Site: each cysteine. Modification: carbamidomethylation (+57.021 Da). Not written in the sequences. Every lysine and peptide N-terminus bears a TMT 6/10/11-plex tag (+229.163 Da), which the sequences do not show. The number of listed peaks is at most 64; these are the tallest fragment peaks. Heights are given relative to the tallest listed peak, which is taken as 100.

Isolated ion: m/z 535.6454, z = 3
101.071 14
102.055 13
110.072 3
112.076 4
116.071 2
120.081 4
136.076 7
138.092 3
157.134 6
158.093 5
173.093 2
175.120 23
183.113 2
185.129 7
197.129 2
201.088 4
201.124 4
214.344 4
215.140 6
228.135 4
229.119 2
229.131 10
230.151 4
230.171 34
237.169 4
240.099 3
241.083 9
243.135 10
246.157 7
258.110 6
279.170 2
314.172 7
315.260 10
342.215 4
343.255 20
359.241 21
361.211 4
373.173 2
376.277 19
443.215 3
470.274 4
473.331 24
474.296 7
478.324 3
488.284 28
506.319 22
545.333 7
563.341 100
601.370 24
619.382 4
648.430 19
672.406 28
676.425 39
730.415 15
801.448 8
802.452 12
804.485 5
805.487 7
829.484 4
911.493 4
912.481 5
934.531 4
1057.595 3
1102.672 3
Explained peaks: y1 +R (175.120), y2 +A (246.157), y3 +I (359.241), y4 +E (488.284), y5 +L (601.370), y6 +A (672.406), y7 +E (801.448), b1 +L (343.255), b2 +Y (506.319), b3 +G (563.341), b4 +L (676.425), b5 +Q (804.485), y1-NH3 (158.093), y2-NH3 (229.131), y3-NH3 (342.215), y4-H2O (470.274), y8-H2O (911.493), y8-NH3 (912.481), b3-H2O (545.333), a1 (315.260), a2 (478.324), a4 (648.430), internal AL-CO (157.134), internal EA-CO (173.093), internal AL (185.129), internal EA (201.088), internal LE-CO (215.140), internal QE-H2O (240.099), internal LE (243.135), internal QE (258.110), internal EAL (314.172), internal EALE (443.215), immonium Q (101.071), immonium E (102.055), immonium Y (136.076), tag ion (230.171)
Peptide: LYGLQEALEIAR
Certainty: 99%
Formula: C70[13C]4H122N17[15N]O21 | Monoisotopic mass: 1603.9136 Da | Matched intensity: 76% | Bond coverage: 11 of 11 | Protein's organism: Homo sapiens

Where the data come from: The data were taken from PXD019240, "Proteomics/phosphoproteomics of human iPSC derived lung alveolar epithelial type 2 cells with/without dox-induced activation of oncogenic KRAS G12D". This one is from Homo sapiens. The sample: strain: iPSC line with NKX2-1 GFP and SFTPC tdTomato reporters; material: iPSC-derived alveolar epithelial type 2 cells; genotype: doxycycline-inducible KRAS G12D in AAVS1; extract: whole proteome; tmt mix: doxycycline vs vehicle. Proteins were digested with trypsin. What were the spectra measured on? Q Exactive HF-X. Fragment peaks have been charge-reduced to 1+ wherever their charge could be determined.